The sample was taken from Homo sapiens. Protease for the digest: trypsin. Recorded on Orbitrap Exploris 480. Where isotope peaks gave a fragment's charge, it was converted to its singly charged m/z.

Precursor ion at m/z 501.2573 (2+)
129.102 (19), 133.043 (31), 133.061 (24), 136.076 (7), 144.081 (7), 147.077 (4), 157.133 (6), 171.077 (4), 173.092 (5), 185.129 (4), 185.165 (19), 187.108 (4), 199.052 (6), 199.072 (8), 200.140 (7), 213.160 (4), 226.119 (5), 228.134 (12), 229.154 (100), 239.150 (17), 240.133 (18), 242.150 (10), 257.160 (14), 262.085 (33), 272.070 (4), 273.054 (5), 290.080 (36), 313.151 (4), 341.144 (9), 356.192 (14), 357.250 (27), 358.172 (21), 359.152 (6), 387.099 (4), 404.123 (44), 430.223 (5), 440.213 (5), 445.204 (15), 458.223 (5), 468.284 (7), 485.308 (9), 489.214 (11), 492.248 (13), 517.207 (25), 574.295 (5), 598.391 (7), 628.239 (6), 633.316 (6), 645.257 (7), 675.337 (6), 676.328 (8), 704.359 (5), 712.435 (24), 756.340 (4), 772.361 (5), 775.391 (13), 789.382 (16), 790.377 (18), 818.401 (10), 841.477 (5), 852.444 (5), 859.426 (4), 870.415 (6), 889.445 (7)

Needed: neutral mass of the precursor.
It is 1000.500 Da, since (m/z − 1.00728) × 2 gives that value.

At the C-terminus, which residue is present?
Leucine or isoleucine, L/I.

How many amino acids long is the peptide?
8 amino acid residues.

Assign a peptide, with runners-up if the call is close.
C(+57.02)ENIQKPL (0.99)

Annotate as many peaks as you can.
229.154 y2 | 357.250 y3 | 485.308 y4 | 598.391 y5 | 712.435 y6 | 841.477 y7 | 290.080 b2 | 404.123 b3 | 517.207 b4 | 870.415 b7 | 468.284 y4-NH3 | 272.070 b2-H2O | 387.099 b3-NH3 | 628.239 b5-NH3 | 756.340 b6-NH3 | 133.043 a1 | 262.085 a2 | 489.214 a4 | 492.248 prec-H2O(2+) | 200.140 NI-CO internal | 228.134 NI internal | 242.150 IQ internal | 257.160 QK internal | 356.192 NIQ internal

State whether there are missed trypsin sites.
There are none.

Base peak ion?
At m/z 229.154 the ion is y2, which denotes the last 2 residues (PL), charge 1+.

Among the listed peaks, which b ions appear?
b2, b3, b4 and b7.